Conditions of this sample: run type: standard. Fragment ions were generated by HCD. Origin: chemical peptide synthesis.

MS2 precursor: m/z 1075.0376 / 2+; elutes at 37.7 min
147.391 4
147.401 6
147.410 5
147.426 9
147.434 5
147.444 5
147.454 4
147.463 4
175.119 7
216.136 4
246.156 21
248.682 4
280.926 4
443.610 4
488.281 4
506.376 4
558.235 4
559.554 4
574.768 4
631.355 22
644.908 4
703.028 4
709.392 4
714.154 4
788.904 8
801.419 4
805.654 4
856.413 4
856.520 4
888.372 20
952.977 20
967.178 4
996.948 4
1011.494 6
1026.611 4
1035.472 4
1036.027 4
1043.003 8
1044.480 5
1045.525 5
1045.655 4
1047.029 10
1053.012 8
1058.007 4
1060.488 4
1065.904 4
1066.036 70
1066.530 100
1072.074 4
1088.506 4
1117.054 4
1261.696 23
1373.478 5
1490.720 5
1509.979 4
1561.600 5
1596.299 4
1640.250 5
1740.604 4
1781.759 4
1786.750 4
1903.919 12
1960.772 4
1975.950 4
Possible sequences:
#1 FPAQEEADRTVFVGNLEAR	probable, 90%
Elemental formula: C94H145N27O31 | Theoretical neutral mass: 2148.0600 Da | Cleavages seen: 8 of 18 | Neutral mass: 2148.061 Da | Order taken from the database: F1-P2, A3-E5, E6-D8, T10-V13, G14-N15, L16-E17
Fragment matches:
1066.530: parent-NH3^2
1066.036: parent-H2O^2
1261.696: y11
631.355: y11^2
246.156: y2
952.977: y17^2
888.372: b8
1903.919: b17
788.904: y14^2
175.119: y1
1044.480: b9
1490.720: b13
488.281: y4